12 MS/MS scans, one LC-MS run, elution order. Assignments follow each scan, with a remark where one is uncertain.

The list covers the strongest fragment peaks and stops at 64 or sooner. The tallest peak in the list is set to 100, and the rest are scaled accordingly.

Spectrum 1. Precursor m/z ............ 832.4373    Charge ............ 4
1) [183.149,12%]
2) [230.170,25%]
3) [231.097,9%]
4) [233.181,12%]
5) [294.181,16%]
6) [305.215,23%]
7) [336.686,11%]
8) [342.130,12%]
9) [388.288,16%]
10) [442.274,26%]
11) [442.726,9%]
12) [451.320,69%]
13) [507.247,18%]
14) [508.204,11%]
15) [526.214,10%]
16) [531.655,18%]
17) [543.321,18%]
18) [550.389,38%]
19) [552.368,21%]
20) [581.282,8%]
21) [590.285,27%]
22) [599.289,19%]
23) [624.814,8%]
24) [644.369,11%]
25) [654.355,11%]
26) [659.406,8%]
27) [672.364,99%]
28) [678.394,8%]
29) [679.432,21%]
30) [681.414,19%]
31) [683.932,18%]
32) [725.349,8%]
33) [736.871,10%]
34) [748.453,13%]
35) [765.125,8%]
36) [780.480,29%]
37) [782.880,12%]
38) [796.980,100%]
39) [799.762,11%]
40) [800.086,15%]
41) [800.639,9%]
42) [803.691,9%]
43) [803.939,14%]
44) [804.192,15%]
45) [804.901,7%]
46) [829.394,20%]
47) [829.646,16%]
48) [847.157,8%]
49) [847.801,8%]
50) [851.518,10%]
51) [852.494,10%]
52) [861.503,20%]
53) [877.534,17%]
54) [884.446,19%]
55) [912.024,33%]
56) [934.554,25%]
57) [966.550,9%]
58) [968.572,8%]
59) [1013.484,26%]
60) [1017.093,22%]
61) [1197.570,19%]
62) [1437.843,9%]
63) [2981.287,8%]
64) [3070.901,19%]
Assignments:
  796.980 y9(2+)
  672.364 b3
  451.320 y1
  912.024 y11(2+)
  780.480 y4
  442.274 b1
  934.554 y6
  305.215 whole tag
  1017.093 y13(2+)
  552.368 y2
  861.503 y10(2+)
  681.414 y3
  543.321 b2
  531.655 y9(3+)
  683.932 y7(2+)
  877.534 y5
  748.453 y8(2+)
  644.369 a3
  336.686 b3(2+)
  654.355 b3-18
  852.494 y10-18(2+)
  231.097 internal TE
  968.572 y12(2+)
  678.394 y13(3+)
  659.406 internal PEK[TMTpro]
Top hit: [TMTpro]-HTEPNETT[Phospho]PLTEPEK[TMTpro]GPVETK[TMTpro] (75%) / [TMTpro]-HTEPNET[Phospho]TPLTEPEK[TMTpro]GPVETK[TMTpro] (20%)
The peaks do not settle the modification site.
Protein match: Isoform 2 of Neural cell adhesion molecule 1 (Ncam1, P13595-2)

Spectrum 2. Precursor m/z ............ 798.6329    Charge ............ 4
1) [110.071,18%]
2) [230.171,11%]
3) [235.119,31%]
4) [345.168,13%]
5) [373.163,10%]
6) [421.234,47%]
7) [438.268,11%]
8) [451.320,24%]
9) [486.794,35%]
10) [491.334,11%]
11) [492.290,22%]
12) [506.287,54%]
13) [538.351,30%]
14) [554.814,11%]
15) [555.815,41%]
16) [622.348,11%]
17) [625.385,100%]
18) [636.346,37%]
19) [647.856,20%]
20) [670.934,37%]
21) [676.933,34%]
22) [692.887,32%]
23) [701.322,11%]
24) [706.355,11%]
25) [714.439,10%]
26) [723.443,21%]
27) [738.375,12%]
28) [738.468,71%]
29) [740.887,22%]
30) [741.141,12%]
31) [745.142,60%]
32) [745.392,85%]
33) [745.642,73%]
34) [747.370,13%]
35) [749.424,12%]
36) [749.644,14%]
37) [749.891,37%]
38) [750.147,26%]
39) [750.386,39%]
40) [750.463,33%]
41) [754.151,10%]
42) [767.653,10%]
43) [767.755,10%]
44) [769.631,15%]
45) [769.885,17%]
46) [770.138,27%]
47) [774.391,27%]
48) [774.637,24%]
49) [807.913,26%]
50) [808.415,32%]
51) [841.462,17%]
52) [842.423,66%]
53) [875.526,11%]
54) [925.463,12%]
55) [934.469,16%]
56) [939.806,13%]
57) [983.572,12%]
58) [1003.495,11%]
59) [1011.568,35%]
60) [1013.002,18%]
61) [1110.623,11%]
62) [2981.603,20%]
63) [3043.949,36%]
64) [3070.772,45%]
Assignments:
  625.385 y3
  738.468 y4
  842.423 b12-98(2+)
  506.287 b6(2+)
  421.234 b4(2+)
  636.346 b8(2+)
  486.794 y6(2+)
  1011.568 b6
  692.887 b9(2+)
  808.415 b11(2+)+i
  538.351 y2
  807.913 b11(2+)
  451.320 y1
  110.071 immonium H
  841.462 b4
  934.469 b14-98(2+)
  983.572 a6
  438.268 y5(2+)
  554.814 b7(2+)
  875.526 y5
Top hit: [TMTpro]-RHQDGLPYIDDS[Phospho]PSSS[Phospho]PHLSSK[TMTpro] (80%) / [TMTpro]-RHQDGLPYIDDS[Phospho]PSS[Phospho]SPHLSSK[TMTpro] (15%)
The peaks do not settle the modification site.
Protein match: Breakpoint cluster region protein (Bcr, Q6PAJ1)

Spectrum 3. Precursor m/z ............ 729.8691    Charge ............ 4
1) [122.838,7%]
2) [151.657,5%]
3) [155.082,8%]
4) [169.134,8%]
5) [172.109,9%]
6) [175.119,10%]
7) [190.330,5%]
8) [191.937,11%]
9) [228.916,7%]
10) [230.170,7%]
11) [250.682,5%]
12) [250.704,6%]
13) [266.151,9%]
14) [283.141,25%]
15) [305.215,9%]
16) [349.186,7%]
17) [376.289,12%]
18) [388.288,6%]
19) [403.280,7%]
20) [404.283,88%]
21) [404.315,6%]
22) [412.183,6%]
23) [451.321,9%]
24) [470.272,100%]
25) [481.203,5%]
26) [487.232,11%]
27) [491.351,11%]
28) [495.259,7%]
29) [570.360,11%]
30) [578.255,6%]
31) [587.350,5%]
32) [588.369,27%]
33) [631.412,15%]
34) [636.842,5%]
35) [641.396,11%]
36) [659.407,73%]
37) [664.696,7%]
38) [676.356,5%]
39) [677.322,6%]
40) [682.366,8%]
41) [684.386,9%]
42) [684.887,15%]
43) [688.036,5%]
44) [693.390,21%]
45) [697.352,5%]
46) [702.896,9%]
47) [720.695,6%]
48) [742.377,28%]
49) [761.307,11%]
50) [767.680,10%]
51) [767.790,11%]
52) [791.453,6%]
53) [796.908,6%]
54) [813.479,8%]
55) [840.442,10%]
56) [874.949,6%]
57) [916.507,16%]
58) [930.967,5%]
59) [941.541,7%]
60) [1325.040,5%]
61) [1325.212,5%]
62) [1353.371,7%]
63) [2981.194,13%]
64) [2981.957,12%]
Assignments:
  470.272 y4
  404.283 b1
  659.407 b4
  742.377 y10(2+)
  588.369 b3
  283.141 internal PGQ
  693.390 y10-98(2+)
  631.412 a4
  376.289 a1
  570.360 b3-18
  641.396 b4-18
  840.442 y12(2+)
  175.119 y1
  305.215 whole tag
  813.479 b6
  155.082 internal PG
  495.259 y10(3+)
  941.541 b7
  412.183 internal PGQE
  791.453 y12-98(2+)
  874.949 y13-98(2+)
  587.350 y8-98(2+)
Top hit: [TMTpro]-VPSAPGQES[Phospho]PVPDTK[TMTpro]ST[Phospho]PPTR (55%) / [TMTpro]-VPSAPGQES[Phospho]PVPDTK[TMTpro]S[Phospho]TPPTR (25%) / [TMTpro]-VPSAPGQES[Phospho]PVPDT[Phospho]K[TMTpro]STPPTR (20%)
The peaks do not settle the modification site.
Protein match: Microtubule-associated protein 1A (Map1a, Q9QYR6)

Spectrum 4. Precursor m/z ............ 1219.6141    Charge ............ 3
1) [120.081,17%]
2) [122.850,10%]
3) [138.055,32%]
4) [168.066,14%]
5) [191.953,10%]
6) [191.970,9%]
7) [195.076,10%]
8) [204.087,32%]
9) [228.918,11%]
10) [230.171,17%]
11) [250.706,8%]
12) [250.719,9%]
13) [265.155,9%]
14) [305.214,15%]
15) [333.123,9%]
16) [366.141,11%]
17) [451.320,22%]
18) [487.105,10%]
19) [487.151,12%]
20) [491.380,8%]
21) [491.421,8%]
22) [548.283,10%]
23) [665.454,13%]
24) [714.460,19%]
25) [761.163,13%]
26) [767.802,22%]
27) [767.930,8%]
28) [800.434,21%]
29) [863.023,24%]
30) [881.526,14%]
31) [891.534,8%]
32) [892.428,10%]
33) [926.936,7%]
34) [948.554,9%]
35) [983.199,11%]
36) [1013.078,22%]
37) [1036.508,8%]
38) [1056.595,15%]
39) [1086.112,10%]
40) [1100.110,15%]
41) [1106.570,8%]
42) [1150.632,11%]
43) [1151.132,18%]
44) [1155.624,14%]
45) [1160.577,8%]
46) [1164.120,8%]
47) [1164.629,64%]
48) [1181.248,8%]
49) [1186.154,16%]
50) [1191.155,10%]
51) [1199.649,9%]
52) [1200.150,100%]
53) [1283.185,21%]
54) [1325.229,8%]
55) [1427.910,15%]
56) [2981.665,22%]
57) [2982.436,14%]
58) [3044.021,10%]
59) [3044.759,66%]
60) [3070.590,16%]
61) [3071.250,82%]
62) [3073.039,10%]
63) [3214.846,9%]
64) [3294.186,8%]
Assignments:
  1200.150 b14(2+)
  1164.629 b13(2+)
  863.023 b7(2+)
  1013.078 b10(2+)
  1283.185 b16-98(2+)
  714.460 b4(2+)
  120.081 immonium F
  305.214 whole tag
  1056.595 b11(2+)
  1100.110 b12(2+)
  1427.910 b4
  1155.624 b13-18(2+)
  1191.155 b14-18(2+)
  333.123 internal NAM[Oxidation]
  265.155 y2
  948.554 b9(2+)
  891.534 b8(2+)
Top hit: [TMTpro]-K[TMTpro]EK[TMTpro]EPAEGNESSEAPS[Phospho]PVNAM[Oxidation]NSFV (85%)
Backbone bonds with an ion: 10 of 24; Protein match: Neuronal cell adhesion molecule (Nrcam, Q810U4)

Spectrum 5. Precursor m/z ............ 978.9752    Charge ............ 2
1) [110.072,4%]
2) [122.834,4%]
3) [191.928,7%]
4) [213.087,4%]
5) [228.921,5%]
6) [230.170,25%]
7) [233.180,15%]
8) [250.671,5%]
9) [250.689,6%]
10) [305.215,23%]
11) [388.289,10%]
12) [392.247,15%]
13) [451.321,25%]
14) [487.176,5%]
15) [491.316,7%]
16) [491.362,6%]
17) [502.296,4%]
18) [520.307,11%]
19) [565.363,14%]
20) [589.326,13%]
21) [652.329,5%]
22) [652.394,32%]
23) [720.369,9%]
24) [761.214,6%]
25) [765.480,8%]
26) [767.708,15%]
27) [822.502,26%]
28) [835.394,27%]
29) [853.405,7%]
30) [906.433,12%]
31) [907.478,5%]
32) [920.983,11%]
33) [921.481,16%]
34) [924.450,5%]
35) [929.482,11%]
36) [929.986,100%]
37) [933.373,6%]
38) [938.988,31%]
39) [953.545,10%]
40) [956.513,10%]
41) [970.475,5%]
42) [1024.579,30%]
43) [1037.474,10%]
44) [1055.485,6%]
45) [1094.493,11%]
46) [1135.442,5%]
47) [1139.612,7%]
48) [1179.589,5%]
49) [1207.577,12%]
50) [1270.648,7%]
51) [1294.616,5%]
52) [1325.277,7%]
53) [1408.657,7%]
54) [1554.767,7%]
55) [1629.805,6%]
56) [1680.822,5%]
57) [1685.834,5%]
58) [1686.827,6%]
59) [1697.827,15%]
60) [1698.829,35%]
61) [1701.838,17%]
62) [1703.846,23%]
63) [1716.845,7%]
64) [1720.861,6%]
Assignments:
  929.986 parent-98(2+)
  652.394 y3
  1024.579 y7
  835.394 b5-98
  822.502 y5
  451.321 y1
  305.215 whole tag
  392.247 b1
  565.363 y2
  589.326 b3-98
  1207.577 b9-98
  906.433 b6-98
  520.307 b2
  1094.493 b8-98
  1037.474 b7-98
  953.545 y6
  720.369 b4-98
  765.480 y4
  1408.657 b11-98
  1139.612 y8
  1270.648 y9
  933.373 b5
  1135.442 b7
  1294.616 b10-98
  502.296 b2-18
Top hit: [TMTpro]-SQS[Phospho]MDAMGLSNK[TMTpro] (99%)
Backbone bonds with an ion: 11 of 11; Protein match: Rap1 GTPase-activating protein 1 (Rap1gap, A2ALS5)

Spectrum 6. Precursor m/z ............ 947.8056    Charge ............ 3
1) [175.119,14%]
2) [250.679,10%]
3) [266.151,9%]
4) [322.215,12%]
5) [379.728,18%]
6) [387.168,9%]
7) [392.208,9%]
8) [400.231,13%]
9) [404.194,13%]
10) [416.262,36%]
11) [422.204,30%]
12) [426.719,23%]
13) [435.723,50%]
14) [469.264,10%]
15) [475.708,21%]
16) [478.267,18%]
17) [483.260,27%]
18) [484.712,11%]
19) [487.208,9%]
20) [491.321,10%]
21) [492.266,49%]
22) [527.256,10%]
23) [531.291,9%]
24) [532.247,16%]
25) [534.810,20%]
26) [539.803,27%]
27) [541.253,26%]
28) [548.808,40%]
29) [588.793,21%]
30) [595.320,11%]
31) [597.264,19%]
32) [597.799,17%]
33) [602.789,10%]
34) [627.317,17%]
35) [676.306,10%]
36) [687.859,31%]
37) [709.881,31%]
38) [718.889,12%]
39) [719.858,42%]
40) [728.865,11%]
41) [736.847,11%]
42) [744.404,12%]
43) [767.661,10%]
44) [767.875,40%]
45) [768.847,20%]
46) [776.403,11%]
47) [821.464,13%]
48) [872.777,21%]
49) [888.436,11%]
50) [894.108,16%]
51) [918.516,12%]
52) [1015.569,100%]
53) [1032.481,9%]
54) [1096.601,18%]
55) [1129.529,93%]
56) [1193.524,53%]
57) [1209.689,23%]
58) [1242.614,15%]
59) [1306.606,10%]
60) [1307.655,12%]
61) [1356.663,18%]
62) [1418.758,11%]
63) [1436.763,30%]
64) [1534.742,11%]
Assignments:
  1015.569 y9
  435.723 b7-98(2+)
  492.266 b8-98(2+)
  548.808 b9-98(2+)
  767.875 y14(2+)
  1436.763 y14-98
  541.253 b8(2+)
  1209.689 b10-98
  588.793 b9-18(2+)
  475.708 b7-18(2+)
  1096.601 b9-98
  597.799 b9(2+)
  532.247 b8-18(2+)
  175.119 y1
  400.231 y3
  821.464 y7
  718.889 y14-98(2+)
  918.516 y8
  484.712 b7(2+)
  1534.742 y14
  392.208 b6-98(2+)
  266.151 internal PPA
Top hit: [TMTpro]-ASGS[Phospho]HGSLLLPPASS[Phospho]PPPPQVPQR (35%) / [TMTpro]-ASGSHGS[Phospho]LLLPPASS[Phospho]PPPPQVPQR (25%) / [TMTpro]-AS[Phospho]GSHGSLLLPPASS[Phospho]PPPPQVPQR (20%) / [TMTpro]-ASGS[Phospho]HGSLLLPPAS[Phospho]SPPPPQVPQR (5%)
The peaks do not settle the modification site.

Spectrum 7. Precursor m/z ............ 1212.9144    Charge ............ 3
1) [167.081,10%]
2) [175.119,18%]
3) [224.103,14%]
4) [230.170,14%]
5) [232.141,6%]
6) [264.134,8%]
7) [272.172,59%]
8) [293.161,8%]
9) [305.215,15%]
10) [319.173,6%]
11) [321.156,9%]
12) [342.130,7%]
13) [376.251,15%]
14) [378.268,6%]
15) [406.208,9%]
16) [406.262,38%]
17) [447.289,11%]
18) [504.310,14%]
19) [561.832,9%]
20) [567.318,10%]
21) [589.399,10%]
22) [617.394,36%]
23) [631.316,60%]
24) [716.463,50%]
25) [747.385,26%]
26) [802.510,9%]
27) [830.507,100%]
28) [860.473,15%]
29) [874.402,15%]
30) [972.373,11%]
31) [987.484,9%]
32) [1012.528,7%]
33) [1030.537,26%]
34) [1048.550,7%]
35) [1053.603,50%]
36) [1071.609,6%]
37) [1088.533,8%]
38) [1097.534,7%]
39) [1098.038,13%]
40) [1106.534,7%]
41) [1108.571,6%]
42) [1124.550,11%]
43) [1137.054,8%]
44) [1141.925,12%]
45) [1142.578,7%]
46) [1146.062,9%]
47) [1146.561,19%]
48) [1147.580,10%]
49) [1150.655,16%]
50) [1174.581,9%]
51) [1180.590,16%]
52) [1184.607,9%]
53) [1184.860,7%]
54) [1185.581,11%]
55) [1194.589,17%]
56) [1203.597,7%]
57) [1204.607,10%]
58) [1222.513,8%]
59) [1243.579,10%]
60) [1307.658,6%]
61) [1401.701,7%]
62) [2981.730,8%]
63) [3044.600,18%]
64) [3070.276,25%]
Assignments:
  830.507 b6
  631.316 y6
  1053.603 b9-98
  716.463 b5
  617.394 b4
  1146.561 y21-98(2+)+i
  175.119 y1
  1194.589 y22-98(2+)
  1150.655 b10-98
  874.402 y9-98
  305.215 whole tag
  376.251 b1
  504.310 b3
  1098.038 y20-98(2+)+i
  1124.550 y11-98
  972.373 y9
  447.289 b2
  589.399 a4
  1243.579 y22(2+)
  802.510 a6
  987.484 y10-98
  1146.062 y21-98(2+)
  406.208 y4
  1222.513 y11
  1097.534 y20-98(2+)
  232.141 y2
  319.173 y3
Top hit: [TMTpro]-AAGLVNPGS[Phospho]PPPPTQQNQYIHISSS[Phospho]PQSSGR (75%) / [TMTpro]-AAGLVNPGS[Phospho]PPPPTQQNQYIHIS[Phospho]SSPQSSGR (15%) / [TMTpro]-AAGLVNPGS[Phospho]PPPPTQQNQYIHISS[Phospho]SPQSSGR (10%)
The peaks do not settle the modification site.
Protein match: Ataxin-1 (Atxn1, P54254)

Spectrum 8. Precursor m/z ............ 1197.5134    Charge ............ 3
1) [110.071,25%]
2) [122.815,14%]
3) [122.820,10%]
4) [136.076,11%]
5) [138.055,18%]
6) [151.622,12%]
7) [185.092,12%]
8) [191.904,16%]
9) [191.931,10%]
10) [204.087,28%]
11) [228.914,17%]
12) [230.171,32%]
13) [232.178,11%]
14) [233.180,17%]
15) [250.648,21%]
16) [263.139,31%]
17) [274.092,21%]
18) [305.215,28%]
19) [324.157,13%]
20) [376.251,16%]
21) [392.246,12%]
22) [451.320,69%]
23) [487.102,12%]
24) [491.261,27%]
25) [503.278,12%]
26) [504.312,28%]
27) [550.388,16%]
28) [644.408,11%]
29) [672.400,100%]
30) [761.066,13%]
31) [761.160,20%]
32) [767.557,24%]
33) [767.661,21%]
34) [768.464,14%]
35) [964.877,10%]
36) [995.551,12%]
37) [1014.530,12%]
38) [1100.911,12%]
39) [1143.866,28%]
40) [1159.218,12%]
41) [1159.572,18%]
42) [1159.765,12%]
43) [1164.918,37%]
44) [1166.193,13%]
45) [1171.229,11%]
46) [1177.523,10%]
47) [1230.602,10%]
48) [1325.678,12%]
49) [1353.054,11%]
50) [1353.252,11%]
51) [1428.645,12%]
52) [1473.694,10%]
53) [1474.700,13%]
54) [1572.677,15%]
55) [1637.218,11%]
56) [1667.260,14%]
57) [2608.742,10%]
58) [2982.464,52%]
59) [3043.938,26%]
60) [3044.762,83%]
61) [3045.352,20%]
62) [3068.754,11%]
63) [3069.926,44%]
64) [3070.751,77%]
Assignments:
  451.320 y1
  305.215 whole tag
  110.071 immonium H
  550.388 y2
  768.464 y4
  503.278 b2-64
  1014.530 y6
  136.076 immonium Y
  1230.602 y8
Top hit: [TMTpro]-M[Oxidation]DSYTSYC[Carbamidomethyl]NAVSDLHS[Phospho]ESEMDMSVK[TMTpro] (25%) / [TMTpro]-M[Oxidation]DS[Phospho]YTSYC[Carbamidomethyl]NAVSDLHSESEMDMSVK[TMTpro] (15%) / [TMTpro]-M[Oxidation]DSY[Phospho]TSYC[Carbamidomethyl]NAVSDLHSESEMDMSVK[TMTpro] (15%) / [TMTpro]-M[Oxidation]DSYT[Phospho]SYC[Carbamidomethyl]NAVSDLHSESEMDMSVK[TMTpro] (10%)
The peaks do not settle the modification site.

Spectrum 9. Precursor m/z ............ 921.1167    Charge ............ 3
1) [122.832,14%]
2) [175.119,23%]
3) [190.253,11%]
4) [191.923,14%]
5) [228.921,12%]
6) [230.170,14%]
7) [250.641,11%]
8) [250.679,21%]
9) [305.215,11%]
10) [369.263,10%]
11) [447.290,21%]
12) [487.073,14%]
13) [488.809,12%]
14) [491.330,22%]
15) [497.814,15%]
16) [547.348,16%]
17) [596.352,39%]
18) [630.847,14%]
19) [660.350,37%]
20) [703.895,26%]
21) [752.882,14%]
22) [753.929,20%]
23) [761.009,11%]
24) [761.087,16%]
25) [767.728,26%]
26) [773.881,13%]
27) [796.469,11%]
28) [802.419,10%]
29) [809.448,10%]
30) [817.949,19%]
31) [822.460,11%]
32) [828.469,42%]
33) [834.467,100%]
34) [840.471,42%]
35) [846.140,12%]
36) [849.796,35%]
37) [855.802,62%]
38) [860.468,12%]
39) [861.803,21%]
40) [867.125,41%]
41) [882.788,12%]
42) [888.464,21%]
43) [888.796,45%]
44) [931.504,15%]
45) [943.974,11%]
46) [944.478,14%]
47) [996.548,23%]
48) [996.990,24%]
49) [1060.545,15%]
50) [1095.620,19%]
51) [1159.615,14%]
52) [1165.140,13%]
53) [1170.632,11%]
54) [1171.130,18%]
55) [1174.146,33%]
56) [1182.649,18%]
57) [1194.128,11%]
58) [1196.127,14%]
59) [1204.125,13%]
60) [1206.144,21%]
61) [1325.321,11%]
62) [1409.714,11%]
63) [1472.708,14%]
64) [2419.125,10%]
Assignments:
  888.796 parent-98(3+)+i
  596.352 y5-64
  660.350 y5
  996.548 y9-64
  175.119 y1
  888.464 parent-98(3+)
  447.290 b3-98(2+)
  1095.620 y10-64
  547.348 b5-98(2+)
  497.814 b4-98(2+)
  1060.545 y9
  931.504 y8
  1472.708 y13-98
  630.847 b6-98(2+)
  1159.615 y10
  752.882 b8-98(2+)
  860.468 y7
  305.215 whole tag
  796.469 y7-64
  369.263 b1(2+)
  802.419 b9-98(2+)
Top hit: [TMTpro]-K[TMTpro]SS[Phospho]TVS[Phospho]EDVEATVPM[Oxidation]LQR (70%) / [TMTpro]-K[TMTpro]S[Phospho]STVS[Phospho]EDVEATVPM[Oxidation]LQR (25%)
The peaks do not settle the modification site.
Protein match: Volume-regulated anion channel subunit LRRC8A (Lrrc8a, Q80WG5)

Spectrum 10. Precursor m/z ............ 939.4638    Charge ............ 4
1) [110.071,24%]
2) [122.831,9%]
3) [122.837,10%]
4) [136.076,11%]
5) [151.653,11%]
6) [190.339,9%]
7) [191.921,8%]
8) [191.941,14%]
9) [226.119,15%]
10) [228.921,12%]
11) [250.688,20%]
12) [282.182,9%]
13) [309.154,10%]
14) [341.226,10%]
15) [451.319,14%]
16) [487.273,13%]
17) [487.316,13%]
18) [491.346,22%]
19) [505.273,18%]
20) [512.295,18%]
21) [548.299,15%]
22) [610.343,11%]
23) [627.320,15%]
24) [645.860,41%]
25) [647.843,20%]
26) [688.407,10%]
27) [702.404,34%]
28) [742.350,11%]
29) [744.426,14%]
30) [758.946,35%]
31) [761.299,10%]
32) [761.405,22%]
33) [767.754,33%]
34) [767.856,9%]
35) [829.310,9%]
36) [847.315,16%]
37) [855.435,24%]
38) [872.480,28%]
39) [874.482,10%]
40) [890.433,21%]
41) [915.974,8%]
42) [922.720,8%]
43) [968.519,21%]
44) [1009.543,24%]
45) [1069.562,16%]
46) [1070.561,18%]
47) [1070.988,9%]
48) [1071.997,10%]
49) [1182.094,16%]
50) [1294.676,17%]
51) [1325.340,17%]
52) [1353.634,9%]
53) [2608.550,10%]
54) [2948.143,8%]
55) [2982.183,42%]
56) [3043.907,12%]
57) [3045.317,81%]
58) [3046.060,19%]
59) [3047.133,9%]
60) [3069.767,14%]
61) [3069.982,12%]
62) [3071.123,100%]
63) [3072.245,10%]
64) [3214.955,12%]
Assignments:
  645.860 b10(2+)
  758.946 b12(2+)
  702.404 b11(2+)
  872.480 b6
  110.071 immonium H
  1009.543 b7
  855.435 y7
  968.519 y8
  647.843 y11(2+)
  512.295 y4
  505.273 b7(2+)
  1070.561 y9+i
  1294.676 y11
  1069.562 y9
  226.119 internal GAP
  627.320 y5
  548.299 b3
  744.426 b5
  610.343 b9(2+)
  742.350 y6
  136.076 immonium Y
  282.182 internal PLA
Top hit: [TMTpro]-DGAPVQHPLALLPSGSY[Phospho]EEDPQTILDDHLSR (35%) / [TMTpro]-DGAPVQHPLALLPSGS[Phospho]YEEDPQTILDDHLSR (35%) / [TMTpro]-DGAPVQHPLALLPS[Phospho]GSYEEDPQTILDDHLSR (25%)
The peaks do not settle the modification site.
Protein match: Axin-2 (Axin2, O88566)

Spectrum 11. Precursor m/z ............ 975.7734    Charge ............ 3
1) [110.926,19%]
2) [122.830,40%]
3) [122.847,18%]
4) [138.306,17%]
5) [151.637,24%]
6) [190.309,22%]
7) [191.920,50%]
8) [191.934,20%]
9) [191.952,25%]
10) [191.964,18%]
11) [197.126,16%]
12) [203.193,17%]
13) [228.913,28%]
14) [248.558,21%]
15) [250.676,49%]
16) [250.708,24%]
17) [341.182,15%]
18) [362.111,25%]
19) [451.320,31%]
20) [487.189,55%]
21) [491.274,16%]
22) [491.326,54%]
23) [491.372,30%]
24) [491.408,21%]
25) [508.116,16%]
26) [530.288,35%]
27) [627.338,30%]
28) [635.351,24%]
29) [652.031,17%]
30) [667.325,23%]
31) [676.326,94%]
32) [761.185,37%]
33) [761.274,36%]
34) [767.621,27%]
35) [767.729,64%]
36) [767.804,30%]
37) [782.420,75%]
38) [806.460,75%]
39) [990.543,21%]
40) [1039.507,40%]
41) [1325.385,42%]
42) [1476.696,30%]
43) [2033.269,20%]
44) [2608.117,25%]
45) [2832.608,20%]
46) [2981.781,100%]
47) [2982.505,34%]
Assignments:
  676.326 y9(2+)
  782.420 b4
  806.460 y4
  1039.507 b6
  530.288 y7-98(2+)
  451.320 y1
  1476.696 b11-98
  627.338 y9-98(2+)
  362.111 internal PPS[Phospho]
  635.351 b3
  667.325 y9-18(2+)
  990.543 y6
Top hit: [TMTpro]-GLC[Carbamidomethyl]FPC[Carbamidomethyl]PAES[Phospho]APPS[Phospho]PSPEEK[TMTpro] (85%)
Backbone bonds with an ion: 7 of 19; Protein match: Small VCP/p97-interacting protein (Svip, Q3UZP4)

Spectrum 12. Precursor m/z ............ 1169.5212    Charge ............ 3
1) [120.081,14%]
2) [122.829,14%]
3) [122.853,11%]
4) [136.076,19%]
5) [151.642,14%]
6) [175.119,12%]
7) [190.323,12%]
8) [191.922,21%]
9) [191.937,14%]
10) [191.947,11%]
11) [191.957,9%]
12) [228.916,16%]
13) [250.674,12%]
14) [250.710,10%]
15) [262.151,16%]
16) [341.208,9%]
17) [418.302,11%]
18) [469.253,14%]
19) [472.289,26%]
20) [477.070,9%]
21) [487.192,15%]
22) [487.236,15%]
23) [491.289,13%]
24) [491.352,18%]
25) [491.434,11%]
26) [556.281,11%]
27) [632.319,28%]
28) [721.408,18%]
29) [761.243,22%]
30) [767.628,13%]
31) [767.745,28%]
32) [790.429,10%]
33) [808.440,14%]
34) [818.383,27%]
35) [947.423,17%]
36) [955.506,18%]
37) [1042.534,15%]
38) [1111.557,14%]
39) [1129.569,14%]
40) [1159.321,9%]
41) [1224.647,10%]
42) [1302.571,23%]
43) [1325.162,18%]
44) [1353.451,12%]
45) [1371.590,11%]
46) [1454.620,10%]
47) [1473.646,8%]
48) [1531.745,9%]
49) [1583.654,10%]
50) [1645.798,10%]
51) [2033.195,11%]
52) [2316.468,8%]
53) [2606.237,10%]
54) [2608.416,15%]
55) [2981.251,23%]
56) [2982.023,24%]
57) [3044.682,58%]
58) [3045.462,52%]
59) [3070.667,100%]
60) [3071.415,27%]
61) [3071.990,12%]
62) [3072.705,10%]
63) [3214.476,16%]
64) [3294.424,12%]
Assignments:
  632.319 y5
  818.383 y7
  472.289 y4
  1302.571 y11
  136.076 immonium Y
  721.408 b4
  955.506 b6
  947.423 y8
  262.151 y2
  1042.534 b7
  808.440 b5
  1129.569 b8
  120.081 immonium F
  1111.557 b8-18
  175.119 y1
  1371.590 y12-98
  418.302 b1
  1224.647 b9-18
  790.429 b5-18
  1531.745 b12
Top hit: [TMTpro]-ISSESFSSLSSDYLETS[Phospho]PEEEGEC[Carbamidomethyl]PLSR (95%)
Backbone bonds with an ion: 14 of 27; Protein match: Guanylate cyclase soluble subunit alpha-2 (Gucy1a2, F8VQK3)

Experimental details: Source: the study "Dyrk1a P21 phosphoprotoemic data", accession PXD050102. Sample: Mus musculus. Experimental condition: material: whole brain; time: postnatal day 21; extract: phosphopeptide immunoaffinity enrichment. Enzyme used for proteolysis: trypsin. Which instrument and fragmentation? Orbitrap Fusion and HCD.